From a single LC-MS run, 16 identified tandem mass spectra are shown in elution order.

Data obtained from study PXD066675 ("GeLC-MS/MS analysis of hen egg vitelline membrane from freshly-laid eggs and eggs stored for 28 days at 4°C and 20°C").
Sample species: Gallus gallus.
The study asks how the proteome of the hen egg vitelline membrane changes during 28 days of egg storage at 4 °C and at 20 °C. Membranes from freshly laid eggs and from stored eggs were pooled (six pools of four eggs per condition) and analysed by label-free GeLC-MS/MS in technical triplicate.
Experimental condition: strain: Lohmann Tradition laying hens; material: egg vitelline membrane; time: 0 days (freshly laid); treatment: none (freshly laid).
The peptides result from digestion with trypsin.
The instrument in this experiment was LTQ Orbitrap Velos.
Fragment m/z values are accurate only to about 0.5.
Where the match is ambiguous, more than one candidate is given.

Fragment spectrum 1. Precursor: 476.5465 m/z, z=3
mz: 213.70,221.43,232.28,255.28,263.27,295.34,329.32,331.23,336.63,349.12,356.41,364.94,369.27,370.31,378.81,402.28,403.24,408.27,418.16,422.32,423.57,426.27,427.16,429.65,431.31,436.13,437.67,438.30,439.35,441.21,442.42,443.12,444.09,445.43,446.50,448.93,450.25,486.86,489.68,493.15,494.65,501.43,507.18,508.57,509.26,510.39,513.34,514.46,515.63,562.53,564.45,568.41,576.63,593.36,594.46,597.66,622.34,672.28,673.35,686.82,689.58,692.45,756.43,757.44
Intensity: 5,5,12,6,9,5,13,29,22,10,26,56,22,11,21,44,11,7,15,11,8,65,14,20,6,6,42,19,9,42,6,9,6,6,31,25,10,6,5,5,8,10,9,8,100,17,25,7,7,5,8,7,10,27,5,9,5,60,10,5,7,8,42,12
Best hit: VHIENYYC[Carbamidomethyl]DSK
Confidence: 99%
Molecular formula: C62H90N16O21S
Precursor mass error: -0.7 ppm
Matched intensity: 35%
Protein's organism: Gallus gallus
Annotated peaks:
* 331.23 = y_3-18
* 336.63 = y_5^2
* 349.12 = y_3
* 378.81 = b_6^2
* 418.16 = y_6^2
* 509.26 = y_4
* 510.39 = y_4 iso1
* 593.36 = b_5
* 594.46 = b_5 iso1
* 597.66 = b_9^2
* 672.28 = y_5
* 673.35 = y_5 iso1
* 756.43 = b_6
* 757.44 = b_6 iso1

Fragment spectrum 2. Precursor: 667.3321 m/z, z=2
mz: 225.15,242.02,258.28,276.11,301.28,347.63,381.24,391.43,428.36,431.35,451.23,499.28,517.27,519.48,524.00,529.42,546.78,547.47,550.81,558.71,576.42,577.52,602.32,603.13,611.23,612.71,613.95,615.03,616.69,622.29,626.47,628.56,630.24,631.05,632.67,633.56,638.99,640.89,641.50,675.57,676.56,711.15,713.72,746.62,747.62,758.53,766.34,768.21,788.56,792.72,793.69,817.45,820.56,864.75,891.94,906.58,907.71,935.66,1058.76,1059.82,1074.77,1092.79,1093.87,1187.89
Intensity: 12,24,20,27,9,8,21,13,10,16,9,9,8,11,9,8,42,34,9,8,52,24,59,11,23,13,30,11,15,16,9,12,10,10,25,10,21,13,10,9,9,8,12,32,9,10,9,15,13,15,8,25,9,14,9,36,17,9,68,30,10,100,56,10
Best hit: IQWC[Carbamidomethyl]AVGKDEK
Confidence: 99%
Molecular formula: C58H92N16O18S
Precursor mass error: +0.0 ppm
Matched intensity: 48%
Annotated peaks:
* 225.15 = b_2-17
* 258.28 = y_2-18
* 276.11 = y_2
* 391.43 = y_3
* 428.36 = b_3
* 519.48 = y_4
* 546.78 = y_9^2
* 576.42 = y_5
* 577.52 = y_5 iso1
* 641.50 = b_5-18
* 675.57 = y_6
* 746.62 = y_7
* 747.62 = y_7 iso1
* 758.53 = b_6
* 906.58 = y_8
* 907.71 = y_8 iso1
* 1058.76 = b_9
* 1059.82 = b_9 iso1
* 1092.79 = y_9
* 1093.87 = y_9 iso1

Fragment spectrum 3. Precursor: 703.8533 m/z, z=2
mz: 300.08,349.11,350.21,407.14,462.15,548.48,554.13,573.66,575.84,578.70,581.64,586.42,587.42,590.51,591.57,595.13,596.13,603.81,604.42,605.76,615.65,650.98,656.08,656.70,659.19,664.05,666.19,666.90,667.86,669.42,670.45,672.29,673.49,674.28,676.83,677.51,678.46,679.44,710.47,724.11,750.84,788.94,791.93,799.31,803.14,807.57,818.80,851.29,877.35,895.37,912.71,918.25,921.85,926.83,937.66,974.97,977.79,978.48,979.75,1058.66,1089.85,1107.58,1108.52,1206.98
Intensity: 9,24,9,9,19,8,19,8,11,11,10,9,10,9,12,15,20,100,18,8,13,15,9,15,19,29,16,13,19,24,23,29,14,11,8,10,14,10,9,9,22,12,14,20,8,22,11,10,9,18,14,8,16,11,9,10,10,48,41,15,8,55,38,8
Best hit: SLVEGNESEITTK
Confidence: 99%
Molecular formula: C58H99N15O25
Precursor mass error: -1.1 ppm
Matched intensity: 35%
Protein's organism: Gallus gallus
Annotated peaks:
* 300.08 = b_3
* 349.11 = y_3
* 462.15 = y_4
* 591.57 = y_5
* 603.81 = y_11^2
* 678.46 = y_6
* 799.31 = b_8-17
* 807.57 = y_7
* 978.48 = y_9
* 1058.66 = b_10
* 1089.85 = y_10-18
* 1107.58 = y_10
* 1108.52 = y_10 iso1

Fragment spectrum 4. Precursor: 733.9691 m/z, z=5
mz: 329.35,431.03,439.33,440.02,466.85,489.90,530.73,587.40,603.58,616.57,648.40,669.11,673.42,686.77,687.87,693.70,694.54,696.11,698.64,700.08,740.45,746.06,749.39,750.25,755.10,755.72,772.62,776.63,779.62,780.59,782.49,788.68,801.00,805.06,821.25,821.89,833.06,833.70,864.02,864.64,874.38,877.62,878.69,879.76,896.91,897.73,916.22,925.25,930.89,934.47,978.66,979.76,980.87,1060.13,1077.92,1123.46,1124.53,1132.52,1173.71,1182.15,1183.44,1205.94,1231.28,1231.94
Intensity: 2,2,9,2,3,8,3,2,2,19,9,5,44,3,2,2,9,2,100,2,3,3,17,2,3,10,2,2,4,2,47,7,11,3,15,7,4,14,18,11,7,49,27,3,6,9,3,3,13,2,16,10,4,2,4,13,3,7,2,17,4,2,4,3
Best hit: HSSLNAAHNTVTFAAGLHEC[Carbamidomethyl]GSVVQVTPDTLIYR
Confidence: 90%
Molecular formula: C159H249N47O51S
Precursor mass error: +1.0 ppm
Matched intensity: 30%
Protein's organism: Gallus gallus
Annotated peaks:
* 439.33 = y_7^2
* 466.85 = b_9^2
* 489.90 = y_8^2
* 746.06 = y_13^2
* 821.25 = b_24^3
* 864.02 = b_25^3
* 877.62 = y_7
* 878.69 = y_7 iso1
* 930.89 = b_27^3
* 978.66 = y_8
* 979.76 = y_8 iso1
* 1123.46 = b_22-18^2 or b_22-17^2
* 1231.28 = b_24^2

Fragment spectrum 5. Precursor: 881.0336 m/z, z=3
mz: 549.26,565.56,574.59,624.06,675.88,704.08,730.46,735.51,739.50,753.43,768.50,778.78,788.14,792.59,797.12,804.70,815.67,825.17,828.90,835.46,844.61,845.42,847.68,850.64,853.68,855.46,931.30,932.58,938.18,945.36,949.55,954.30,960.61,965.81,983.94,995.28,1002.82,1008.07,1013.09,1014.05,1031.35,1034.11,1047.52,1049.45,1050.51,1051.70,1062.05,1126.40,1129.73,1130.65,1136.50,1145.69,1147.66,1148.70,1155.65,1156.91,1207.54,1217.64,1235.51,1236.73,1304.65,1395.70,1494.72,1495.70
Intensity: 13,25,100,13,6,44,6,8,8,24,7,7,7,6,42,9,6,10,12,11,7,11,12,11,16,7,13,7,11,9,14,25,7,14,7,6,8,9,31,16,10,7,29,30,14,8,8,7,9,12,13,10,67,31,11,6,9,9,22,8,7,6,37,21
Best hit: SDC[Carbamidomethyl]GEWQWSVC[Carbamidomethyl]VPTNGDC[Carbamidomethyl]GLGTR
Confidence: 99%
Molecular formula: C108H161N33O39S3
Precursor mass error: -0.1 ppm
Matched intensity: 57%
Protein's organism: Gallus gallus
Annotated peaks:
* 549.26 = b_5
* 574.59 = y_11^2
* 624.06 = y_12^2
* 704.08 = y_13^2
* 753.43 = y_14^2
* 797.12 = y_15^2
* 835.46 = y_8
* 845.42 = b_7-18
* 949.55 = y_9
* 954.30 = y_17^2
* 1049.45 = b_8
* 1050.51 = y_10
* 1051.70 = y_10 iso1
* 1136.50 = b_9
* 1147.66 = y_11
* 1148.70 = y_11 iso1
* 1207.54 = a_10
* 1217.64 = b_10-18
* 1235.51 = b_10
* 1395.70 = b_11
* 1494.72 = b_12
* 1495.70 = b_12 iso1

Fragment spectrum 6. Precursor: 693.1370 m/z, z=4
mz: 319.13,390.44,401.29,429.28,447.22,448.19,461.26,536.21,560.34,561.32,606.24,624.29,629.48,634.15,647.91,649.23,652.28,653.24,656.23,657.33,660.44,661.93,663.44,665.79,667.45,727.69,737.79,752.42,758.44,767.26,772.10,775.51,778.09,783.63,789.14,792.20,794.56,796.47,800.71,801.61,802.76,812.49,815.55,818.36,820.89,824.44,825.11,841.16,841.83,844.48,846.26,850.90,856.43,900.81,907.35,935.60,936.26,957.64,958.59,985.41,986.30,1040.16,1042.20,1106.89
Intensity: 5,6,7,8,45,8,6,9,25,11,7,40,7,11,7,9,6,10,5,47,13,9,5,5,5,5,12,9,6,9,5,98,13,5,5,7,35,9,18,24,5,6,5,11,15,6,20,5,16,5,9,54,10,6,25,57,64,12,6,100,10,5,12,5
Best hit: AKPQDNVVVSPHGIASVLGVLQLGADGK
Confidence: 90%
Molecular formula: C122H205N35O38
Precursor mass error: +0.2 ppm
Matched intensity: 63%
Protein's organism: Gallus gallus
Annotated peaks:
* 319.13 = y_3
* 390.44 = y_4
* 401.29 = y_8^2
* 429.28 = y_5-18
* 447.22 = y_5
* 448.19 = y_5 iso1
* 536.21 = y_11^2
* 560.34 = y_6
* 561.32 = y_6 iso1
* 624.29 = b_19^3
* 657.33 = b_20^3
* 737.79 = b_22^3
* 775.51 = b_23^3
* 794.56 = b_24^3
* 801.61 = y_8
* 802.76 = y_8 iso1
* 818.36 = y_17^2
* 850.90 = b_17^2
* 856.43 = b_26^3
* 907.35 = b_18^2
* 935.60 = b_19^2
* 957.64 = y_10
* 958.59 = y_10 iso1
* 985.41 = b_20^2

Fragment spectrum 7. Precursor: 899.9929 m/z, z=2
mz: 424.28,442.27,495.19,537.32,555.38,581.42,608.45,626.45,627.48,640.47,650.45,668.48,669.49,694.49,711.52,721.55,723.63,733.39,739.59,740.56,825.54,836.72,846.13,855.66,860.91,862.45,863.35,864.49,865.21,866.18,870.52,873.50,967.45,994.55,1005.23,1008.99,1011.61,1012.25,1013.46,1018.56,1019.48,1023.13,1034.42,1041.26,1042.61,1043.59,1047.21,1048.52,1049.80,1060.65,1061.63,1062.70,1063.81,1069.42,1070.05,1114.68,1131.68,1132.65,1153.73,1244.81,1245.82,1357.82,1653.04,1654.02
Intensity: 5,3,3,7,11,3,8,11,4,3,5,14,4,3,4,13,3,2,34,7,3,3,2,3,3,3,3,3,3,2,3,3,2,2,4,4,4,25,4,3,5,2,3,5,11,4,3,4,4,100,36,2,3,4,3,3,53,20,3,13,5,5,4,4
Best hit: GIISALLAPTETEENIK
Confidence: 99%
Molecular formula: C79H135N19O28
Precursor mass error: -0.6 ppm
Matched intensity: 68%
Protein's organism: Gallus gallus
Annotated peaks:
* 424.28 = b_5-18
* 442.27 = b_5
* 555.38 = b_6
* 640.47 = a_7
* 650.45 = b_7-18
* 668.48 = b_7
* 669.49 = b_7 iso1
* 721.55 = b_8-18
* 733.39 = y_6
* 739.59 = b_8
* 740.56 = b_8 iso1
* 836.72 = b_9
* 862.45 = y_7
* 1042.61 = y_9-18
* 1060.65 = y_9
* 1061.63 = y_9 iso1
* 1114.68 = y_10-17
* 1131.68 = y_10
* 1132.65 = y_10 iso1
* 1244.81 = y_11
* 1245.82 = y_11 iso1
* 1357.82 = y_12
* 1653.04 = b_16
* 1654.02 = b_16 iso1

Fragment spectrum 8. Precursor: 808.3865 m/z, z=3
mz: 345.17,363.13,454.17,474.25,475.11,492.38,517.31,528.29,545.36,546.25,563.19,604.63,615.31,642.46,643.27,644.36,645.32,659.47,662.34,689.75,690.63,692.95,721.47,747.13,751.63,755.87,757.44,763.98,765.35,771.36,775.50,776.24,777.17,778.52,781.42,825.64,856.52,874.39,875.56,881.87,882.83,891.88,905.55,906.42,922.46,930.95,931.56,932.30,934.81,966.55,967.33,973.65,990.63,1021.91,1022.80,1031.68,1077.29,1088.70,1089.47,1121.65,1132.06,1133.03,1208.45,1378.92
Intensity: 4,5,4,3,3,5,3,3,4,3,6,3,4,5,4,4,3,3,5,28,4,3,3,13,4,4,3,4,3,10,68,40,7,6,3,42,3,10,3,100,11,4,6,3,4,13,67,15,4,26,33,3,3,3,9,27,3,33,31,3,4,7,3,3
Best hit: C[Carbamidomethyl]SDEAVLVGDGLSWGRFGPWSK
Confidence: 99%
Molecular formula: C108H159N29O33S
Precursor mass error: +0.0 ppm
Matched intensity: 44%
Protein's organism: Gallus gallus
Annotated peaks:
* 345.17 = b_3-18
* 363.13 = b_3
* 474.25 = b_4-18
* 517.31 = y_4
* 563.19 = b_5
* 662.34 = b_6
* 689.75 = y_12^2
* 721.47 = y_6
* 747.13 = y_13^2
* 757.44 = b_7-18
* 775.50 = y_14^2 or b_7
* 856.52 = b_8-18
* 874.39 = b_8
* 875.56 = b_8 iso1
* 881.87 = y_16^2
* 930.95 = y_17^2
* 966.55 = y_18^2
* 1088.70 = y_20^2
* 1132.06 = y_21^2

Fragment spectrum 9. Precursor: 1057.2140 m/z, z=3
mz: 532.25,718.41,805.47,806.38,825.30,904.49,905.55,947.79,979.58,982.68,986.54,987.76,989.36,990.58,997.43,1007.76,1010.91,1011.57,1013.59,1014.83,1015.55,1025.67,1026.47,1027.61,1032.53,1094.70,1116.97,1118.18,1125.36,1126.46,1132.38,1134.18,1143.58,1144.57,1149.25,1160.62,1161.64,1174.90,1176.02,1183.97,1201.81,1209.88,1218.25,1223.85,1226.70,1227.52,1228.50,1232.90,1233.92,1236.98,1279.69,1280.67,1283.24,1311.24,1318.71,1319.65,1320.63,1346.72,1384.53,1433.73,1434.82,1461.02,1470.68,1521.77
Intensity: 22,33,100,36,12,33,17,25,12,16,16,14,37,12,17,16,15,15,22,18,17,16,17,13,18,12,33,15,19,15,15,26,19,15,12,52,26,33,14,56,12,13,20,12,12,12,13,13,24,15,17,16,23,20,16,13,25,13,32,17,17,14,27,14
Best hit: LTGKIDFLNNYGLSLSSSVQQVSWQATGR
Confidence: 90%
Molecular formula: C140H221N39O45
Precursor mass error: -0.1 ppm
Matched intensity: 37%
Protein's organism: Gallus gallus
Annotated peaks:
* 532.25 = y_5
* 718.41 = y_6
* 805.47 = y_7
* 806.38 = y_7 iso1
* 904.49 = y_8
* 905.55 = y_8 iso1
* 1015.55 = y_9-17
* 1032.53 = y_9
* 1143.58 = y_10-17
* 1144.57 = y_10-17 iso1
* 1160.62 = y_10
* 1161.64 = y_10 iso1
* 1226.70 = b_23^2
* 1279.69 = b_11
* 1280.67 = b_11 iso1
* 1318.71 = b_12-18
* 1346.72 = y_12
* 1433.73 = y_13
* 1434.82 = y_13 iso1

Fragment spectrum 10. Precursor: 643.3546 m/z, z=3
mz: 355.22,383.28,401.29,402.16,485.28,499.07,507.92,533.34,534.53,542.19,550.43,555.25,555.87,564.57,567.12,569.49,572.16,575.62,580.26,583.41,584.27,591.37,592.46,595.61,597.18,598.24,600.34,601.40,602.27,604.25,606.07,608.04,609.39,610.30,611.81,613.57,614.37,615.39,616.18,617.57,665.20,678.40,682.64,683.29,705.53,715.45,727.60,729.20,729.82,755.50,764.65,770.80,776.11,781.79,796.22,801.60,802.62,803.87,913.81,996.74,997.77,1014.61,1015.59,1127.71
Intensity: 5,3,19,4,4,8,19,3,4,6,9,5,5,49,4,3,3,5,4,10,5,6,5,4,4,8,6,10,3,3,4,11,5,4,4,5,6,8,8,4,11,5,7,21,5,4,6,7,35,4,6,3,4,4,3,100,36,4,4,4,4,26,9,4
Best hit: ETGITVNGNQIPLPFSLK
Confidence: 90%
Molecular formula: C87H142N22O27
Precursor mass error: +0.3 ppm
Matched intensity: 52%
Annotated peaks:
* 383.28 = b_4-18
* 401.29 = b_4
* 402.16 = b_4 iso1
* 507.92 = b_10^2
* 564.57 = b_11^2
* 583.41 = b_6-18
* 584.27 = b_6-18 iso1
* 591.37 = y_5
* 601.40 = b_6
* 602.27 = b_6 iso1
* 715.45 = b_7
* 764.65 = y_14^2
* 801.60 = y_7
* 802.62 = y_7 iso1
* 1014.61 = b_10
* 1015.59 = b_10 iso1
* 1127.71 = b_11

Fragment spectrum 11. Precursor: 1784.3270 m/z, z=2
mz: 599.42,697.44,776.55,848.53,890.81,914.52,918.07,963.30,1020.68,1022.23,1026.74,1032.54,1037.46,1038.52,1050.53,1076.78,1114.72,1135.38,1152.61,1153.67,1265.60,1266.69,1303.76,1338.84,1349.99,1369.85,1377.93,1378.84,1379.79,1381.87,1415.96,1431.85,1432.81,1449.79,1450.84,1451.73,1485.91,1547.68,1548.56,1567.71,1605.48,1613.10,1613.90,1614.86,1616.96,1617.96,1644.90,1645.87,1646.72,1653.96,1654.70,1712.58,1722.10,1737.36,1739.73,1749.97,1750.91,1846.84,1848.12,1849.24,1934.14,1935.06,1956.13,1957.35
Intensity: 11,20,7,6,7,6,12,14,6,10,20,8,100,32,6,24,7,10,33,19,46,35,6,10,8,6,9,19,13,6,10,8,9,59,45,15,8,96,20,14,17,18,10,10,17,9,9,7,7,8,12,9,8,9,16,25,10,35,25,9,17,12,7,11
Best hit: LFVDSC[Carbamidomethyl]VAALSPDGDSSPHYAIIDFNGC[Carbamidomethyl]LVDGR
Confidence: 99%
Molecular formula: C155H235N41O52S2
Precursor mass error: -1.4 ppm
Matched intensity: 66%
Protein's organism: Gallus gallus
Annotated peaks:
* 776.55 = y_7
* 963.30 = b_9
* 1020.68 = y_9-17
* 1037.46 = y_9
* 1038.52 = y_9 iso1
* 1076.78 = b_10
* 1152.61 = y_10
* 1153.67 = y_10 iso1
* 1265.60 = y_11
* 1266.69 = y_11 iso1
* 1338.84 = y_25^2
* 1378.84 = y_12
* 1379.79 = y_12 iso1
* 1431.85 = y_13-18
* 1432.81 = b_14
* 1449.79 = y_13
* 1450.84 = y_13 iso1
* 1547.68 = b_15
* 1548.56 = b_15 iso1
* 1613.10 = y_14
* 1613.90 = y_14 iso1
* 1654.70 = y_31^2
* 1749.97 = y_15
* 1750.91 = y_15 iso1
* 1846.84 = y_16
* 1934.14 = y_17
* 1935.06 = y_17 iso1
* 1956.13 = b_19

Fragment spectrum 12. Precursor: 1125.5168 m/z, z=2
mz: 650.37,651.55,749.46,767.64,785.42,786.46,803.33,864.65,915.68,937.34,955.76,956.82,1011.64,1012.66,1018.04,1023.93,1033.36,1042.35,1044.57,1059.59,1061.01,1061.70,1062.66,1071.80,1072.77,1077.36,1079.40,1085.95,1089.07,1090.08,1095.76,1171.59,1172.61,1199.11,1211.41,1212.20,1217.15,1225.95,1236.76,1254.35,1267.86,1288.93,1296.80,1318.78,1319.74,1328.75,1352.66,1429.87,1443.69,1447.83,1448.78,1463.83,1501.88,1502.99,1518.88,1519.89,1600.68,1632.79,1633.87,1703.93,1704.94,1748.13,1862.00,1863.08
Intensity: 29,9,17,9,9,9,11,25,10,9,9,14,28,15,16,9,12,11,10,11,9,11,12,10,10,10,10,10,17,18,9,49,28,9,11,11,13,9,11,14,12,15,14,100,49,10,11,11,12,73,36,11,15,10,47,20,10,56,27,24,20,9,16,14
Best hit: MGSISAANAEFC[Carbamidomethyl]FDVFNELK
Confidence: 99%
Molecular formula: C99H148N24O32S2
Precursor mass error: +2.6 ppm
Matched intensity: 65%
Protein's organism: Gallus gallus
Annotated peaks:
* 650.37 = y_5
* 651.55 = y_5 iso1
* 749.46 = y_6
* 785.42 = b_9-18
* 786.46 = b_9-17
* 803.33 = b_9
* 864.65 = y_7
* 1011.64 = y_8
* 1012.66 = y_8 iso1
* 1061.70 = b_11-18
* 1062.66 = b_11-17
* 1171.59 = y_9
* 1172.61 = y_9 iso1
* 1318.78 = y_10
* 1319.74 = y_10 iso1
* 1429.87 = y_11-18
* 1447.83 = y_11
* 1448.78 = y_11 iso1
* 1501.88 = b_14 or y_12-17
* 1518.88 = y_12
* 1519.89 = y_12 iso1
* 1600.68 = b_15
* 1632.79 = y_13
* 1633.87 = y_13 iso1
* 1703.93 = y_14
* 1704.94 = y_14 iso1
* 1862.00 = y_16 or b_17

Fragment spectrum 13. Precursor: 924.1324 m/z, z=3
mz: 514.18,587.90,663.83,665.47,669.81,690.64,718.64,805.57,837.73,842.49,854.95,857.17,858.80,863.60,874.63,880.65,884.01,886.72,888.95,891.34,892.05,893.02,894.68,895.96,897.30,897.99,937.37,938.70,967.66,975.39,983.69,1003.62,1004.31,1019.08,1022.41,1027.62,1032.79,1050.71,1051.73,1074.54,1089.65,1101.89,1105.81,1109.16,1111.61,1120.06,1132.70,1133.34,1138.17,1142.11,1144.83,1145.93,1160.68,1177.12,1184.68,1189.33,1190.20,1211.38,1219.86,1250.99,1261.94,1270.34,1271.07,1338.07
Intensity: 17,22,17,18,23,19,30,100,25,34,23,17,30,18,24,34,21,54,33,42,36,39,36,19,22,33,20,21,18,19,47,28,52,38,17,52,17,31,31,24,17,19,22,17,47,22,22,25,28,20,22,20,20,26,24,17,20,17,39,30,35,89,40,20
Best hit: IDFLNNYGLSLSSSVQQVSWQATGR
Confidence: 90%
Molecular formula: C122H188N34O40
Precursor mass error: +1.1 ppm
Matched intensity: 24%
Protein's organism: Gallus gallus
Annotated peaks:
* 669.81 = b_12^2
* 718.64 = y_6
* 805.57 = y_7
* 863.60 = b_7-17
* 880.65 = b_7
* 983.69 = b_18^2
* 1032.79 = y_9
* 1050.71 = b_9
* 1160.68 = y_10
* 1219.86 = b_22^2
* 1270.34 = b_23^2

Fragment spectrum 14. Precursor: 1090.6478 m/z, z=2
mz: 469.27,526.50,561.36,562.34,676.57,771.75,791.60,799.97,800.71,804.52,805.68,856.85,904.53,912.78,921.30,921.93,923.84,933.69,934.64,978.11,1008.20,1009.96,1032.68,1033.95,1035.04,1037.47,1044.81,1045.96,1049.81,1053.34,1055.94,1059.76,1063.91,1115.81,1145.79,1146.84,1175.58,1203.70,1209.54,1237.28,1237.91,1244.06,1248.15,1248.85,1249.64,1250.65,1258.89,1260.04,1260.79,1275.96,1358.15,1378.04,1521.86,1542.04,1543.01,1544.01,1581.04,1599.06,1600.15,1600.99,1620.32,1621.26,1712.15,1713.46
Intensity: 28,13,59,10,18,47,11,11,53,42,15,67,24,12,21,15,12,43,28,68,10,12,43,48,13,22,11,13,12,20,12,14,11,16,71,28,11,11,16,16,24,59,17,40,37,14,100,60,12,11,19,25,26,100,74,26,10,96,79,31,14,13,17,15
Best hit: IIIELGPSVIIVEKDSISVR
Confidence: 99%
Molecular formula: C99H174N24O30
Precursor mass error: -0.8 ppm
Matched intensity: 52%
Annotated peaks:
* 561.36 = y_5
* 562.34 = y_5 iso1
* 676.57 = y_6
* 771.75 = y_14^2
* 804.52 = y_7
* 856.85 = y_16^2
* 921.30 = y_17^2
* 933.69 = y_8
* 934.64 = y_8 iso1
* 1032.68 = y_9
* 1145.79 = y_10
* 1146.84 = y_10 iso1
* 1258.89 = y_11
* 1260.04 = y_11 iso1
* 1542.04 = y_14
* 1543.01 = y_14 iso1
* 1581.04 = y_15-18
* 1599.06 = y_15
* 1600.15 = y_15 iso1
* 1712.15 = y_16

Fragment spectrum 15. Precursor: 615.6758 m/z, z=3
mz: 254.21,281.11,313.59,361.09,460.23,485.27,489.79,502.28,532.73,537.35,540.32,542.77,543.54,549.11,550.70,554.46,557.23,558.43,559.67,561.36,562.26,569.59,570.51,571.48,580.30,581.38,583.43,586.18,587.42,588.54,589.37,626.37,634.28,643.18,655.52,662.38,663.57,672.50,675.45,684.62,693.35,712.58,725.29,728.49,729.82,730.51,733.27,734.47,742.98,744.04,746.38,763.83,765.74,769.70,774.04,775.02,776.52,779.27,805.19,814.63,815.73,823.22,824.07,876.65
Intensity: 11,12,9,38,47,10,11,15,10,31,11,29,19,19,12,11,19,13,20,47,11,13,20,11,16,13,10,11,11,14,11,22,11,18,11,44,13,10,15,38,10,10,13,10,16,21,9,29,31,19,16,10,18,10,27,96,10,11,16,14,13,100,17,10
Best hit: SLWDILKLDVTTVADR
Confidence: 99%
Molecular formula: C83H137N21O26
Precursor mass error: +0.7 ppm
Matched intensity: 40%
Protein's organism: Gallus gallus
Annotated peaks:
* 361.09 = y_3
* 460.23 = y_4
* 485.27 = b_8^2
* 502.28 = b_4
* 542.77 = b_9^2
* 559.67 = y_10^2
* 561.36 = y_5
* 562.26 = y_5 iso1
* 643.18 = b_11^2
* 662.38 = y_6
* 663.57 = y_6 iso1
* 672.50 = y_12^2
* 684.62 = b_12-18^2
* 693.35 = b_12^2
* 728.49 = b_6
* 729.82 = y_13^2
* 742.98 = b_13^2
* 823.22 = y_14^2

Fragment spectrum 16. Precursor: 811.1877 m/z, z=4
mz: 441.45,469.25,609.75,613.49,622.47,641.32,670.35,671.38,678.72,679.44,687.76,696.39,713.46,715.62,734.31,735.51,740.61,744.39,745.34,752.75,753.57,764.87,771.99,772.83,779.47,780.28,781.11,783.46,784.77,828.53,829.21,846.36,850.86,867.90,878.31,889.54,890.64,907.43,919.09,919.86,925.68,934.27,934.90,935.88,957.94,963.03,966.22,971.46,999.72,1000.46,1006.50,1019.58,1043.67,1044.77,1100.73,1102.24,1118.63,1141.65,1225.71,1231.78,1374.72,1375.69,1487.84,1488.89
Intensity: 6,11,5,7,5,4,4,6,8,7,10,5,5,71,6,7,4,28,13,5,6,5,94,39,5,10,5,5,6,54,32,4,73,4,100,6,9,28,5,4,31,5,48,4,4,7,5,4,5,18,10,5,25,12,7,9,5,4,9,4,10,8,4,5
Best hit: ILELPFASGDLSMLVLLPDEVSDLERIEK
Confidence: 90%
Molecular formula: C146H241N33O47S
Precursor mass error: +0.4 ppm
Matched intensity: 61%
Annotated peaks:
* 469.25 = b_4
* 713.46 = b_6
* 715.62 = y_12^2
* 735.51 = b_14-18^2
* 744.39 = b_14^2
* 771.99 = y_13^2
* 828.53 = y_14^2
* 850.86 = b_16^2
* 878.31 = y_15^2
* 907.43 = b_17^2
* 934.90 = y_16^2
* 971.46 = y_8-18
* 1043.67 = y_18^2 or b_10
* 1225.71 = b_12-18
* 1374.72 = b_13
* 1375.69 = b_13 iso1
* 1487.84 = b_14
* 1488.89 = b_14 iso1